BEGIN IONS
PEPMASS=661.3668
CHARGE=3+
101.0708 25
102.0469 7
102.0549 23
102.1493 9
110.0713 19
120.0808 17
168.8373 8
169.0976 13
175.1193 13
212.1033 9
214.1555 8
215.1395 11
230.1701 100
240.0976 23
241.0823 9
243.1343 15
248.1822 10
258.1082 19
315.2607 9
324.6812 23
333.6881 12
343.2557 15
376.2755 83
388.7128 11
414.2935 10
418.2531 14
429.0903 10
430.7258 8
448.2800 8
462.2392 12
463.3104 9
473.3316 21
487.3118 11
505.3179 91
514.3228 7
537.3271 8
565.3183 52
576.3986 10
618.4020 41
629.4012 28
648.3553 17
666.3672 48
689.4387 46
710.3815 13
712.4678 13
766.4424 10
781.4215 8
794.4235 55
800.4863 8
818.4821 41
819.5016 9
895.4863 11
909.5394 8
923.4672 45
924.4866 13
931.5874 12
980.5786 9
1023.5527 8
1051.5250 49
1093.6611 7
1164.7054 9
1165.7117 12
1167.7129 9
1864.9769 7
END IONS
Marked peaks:
imm. Q 101.0708
imm. E 102.0549
imm. F 120.0808
internal-IE-CO 215.1395
intact tag 230.1701
internal-QE-H2O 240.0976
internal-IE 243.1343
internal-QE 258.1082
y_1 376.2755
b_2 418.2531
y_2-H2O 487.3118
y_2 505.3179
a_3 537.3271
b_3 565.3183
y_3 618.4020
b_4-H2O 648.3553
b_4 666.3672
y_4 689.4387
b_5 794.4235
y_5 818.4821
b_6 923.4672
b_7 1051.5250
Assignment: (+229.16)-TSFTQEQIEALEK(+229.16)
How sure: very strong, 99%
Precursor error: +0.6 ppm
Share of listed intensity explained: 64%
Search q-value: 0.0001
From protein: Paired box protein Pax-6 (Pax6, P63016)
Organism: Rattus norvegicus
Residues the ladder does not order: T1-S2

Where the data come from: Species of origin: Rattus norvegicus. The study asks how glucose stimulation changes protein phosphorylation and kinase activity over time in insulin-secreting rat beta-cells. INS-1E cells were exposed to high glucose (16.7 mM) or kept at low glucose (2.5 mM) for 5, 30 and 60 min. Samples were TMT10plex-multiplexed, so each run holds several conditions, and both phospho-enriched and non-enriched fractions were analysed. The peptides come from proteins digested with trypsin. These spectra were measured on LTQ Orbitrap Elite.